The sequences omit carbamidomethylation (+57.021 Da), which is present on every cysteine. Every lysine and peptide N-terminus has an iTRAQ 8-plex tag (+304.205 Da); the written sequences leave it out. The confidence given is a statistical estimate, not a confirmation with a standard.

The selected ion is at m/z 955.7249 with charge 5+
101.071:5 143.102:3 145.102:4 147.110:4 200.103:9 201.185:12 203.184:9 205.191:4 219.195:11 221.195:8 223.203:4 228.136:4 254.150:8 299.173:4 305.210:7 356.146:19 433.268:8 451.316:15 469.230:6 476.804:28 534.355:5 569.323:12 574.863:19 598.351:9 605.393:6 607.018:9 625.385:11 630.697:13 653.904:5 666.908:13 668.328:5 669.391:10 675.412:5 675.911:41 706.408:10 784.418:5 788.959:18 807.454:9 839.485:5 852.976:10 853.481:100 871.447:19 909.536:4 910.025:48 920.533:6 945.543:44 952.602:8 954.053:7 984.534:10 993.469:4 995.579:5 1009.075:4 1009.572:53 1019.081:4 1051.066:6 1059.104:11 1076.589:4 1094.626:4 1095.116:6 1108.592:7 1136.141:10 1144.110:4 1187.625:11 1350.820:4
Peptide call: QSKPVTTPEEIAQVATISANGDKDIGNIISDAM[+15.9949]K, secure, 99%
Modified residues: oxidation on M33 | Bonds covered: 19 of 33 | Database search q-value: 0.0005 | Observed mass: 4773.588 Da
Assignments: {"b10++": 853.481, "b13++": 1009.572, "b11++": 910.025, "b12++": 945.543, "b7++": 675.911, "b3++": 476.804, "internal PEE": 356.146, "y5+": 871.447, "b5++": 574.863, "b9++": 788.959, "y1+": 451.316, "b7-H2O++": 666.908, "b6++": 625.385, "b14++": 1059.104, "b16-H2O++": 1136.141, "y6+": 984.534, "y3+": 669.391, "internal AQ": 200.103, "y5-CH4SO+": 807.454, "y2+": 598.351, "b1+": 433.268, "b3+": 952.602, "cleaved tag": 305.210, "y6-CH4SO+": 920.533, "y3-CH4SO+": 605.393, "b15++ M+1": 1095.116, "y14++": 1051.066, "internal PEEI": 469.230, "internal PEEIAQ": 668.328, "immonium Q": 101.071, "y4+": 784.418, "y2-CH4SO+": 534.355, "b15++": 1094.626, "y14-CH4SO++": 1019.081, "internal AQV": 299.173, "internal QV": 228.136, "b7+": 1350.820}

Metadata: Sample from Rattus rattus. The sample: material: INS-1E insulinoma cells; strain: INS-1E. Protease: trypsin. Instrument: LTQ Orbitrap Velos; fragmentation: HCD.